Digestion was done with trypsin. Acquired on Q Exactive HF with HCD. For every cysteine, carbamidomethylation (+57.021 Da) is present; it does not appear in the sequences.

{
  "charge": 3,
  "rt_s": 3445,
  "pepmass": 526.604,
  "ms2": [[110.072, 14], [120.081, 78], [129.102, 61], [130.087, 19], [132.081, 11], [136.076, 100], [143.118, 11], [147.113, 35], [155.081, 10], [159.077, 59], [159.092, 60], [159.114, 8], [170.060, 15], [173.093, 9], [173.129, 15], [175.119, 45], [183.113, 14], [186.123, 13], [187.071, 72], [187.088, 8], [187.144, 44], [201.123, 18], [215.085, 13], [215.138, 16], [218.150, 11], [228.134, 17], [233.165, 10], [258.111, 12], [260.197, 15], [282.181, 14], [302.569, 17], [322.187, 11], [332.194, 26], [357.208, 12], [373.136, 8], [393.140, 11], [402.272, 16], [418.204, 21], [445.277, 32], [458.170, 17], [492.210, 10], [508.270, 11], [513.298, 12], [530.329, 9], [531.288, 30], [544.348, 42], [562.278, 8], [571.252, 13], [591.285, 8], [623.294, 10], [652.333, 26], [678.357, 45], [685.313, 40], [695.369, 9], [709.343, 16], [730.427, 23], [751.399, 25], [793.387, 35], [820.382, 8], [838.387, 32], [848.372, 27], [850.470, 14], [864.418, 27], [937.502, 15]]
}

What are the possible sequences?
KPSGEEGYWVINAK [0.99]

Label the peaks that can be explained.
129.102 y1-H2O, 130.087 y1-NH3, 136.076 immonium Y, 147.113 y1, 159.092 immonium W, 201.123 y2-NH3, 218.150 y2, 332.194 y3, 357.208 y6-NH3^2, 373.136 internal GEEG, 445.277 y4, 544.348 y5, 685.313 b7, 730.427 y6, 820.382 a8, 848.372 b8

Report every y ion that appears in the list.
y1, y2, y3, y4, y5 and y6.

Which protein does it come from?
Sterol carrier protein 2 (GEV33_005978, A0A8J6HNJ2), residues 1710 to 1723.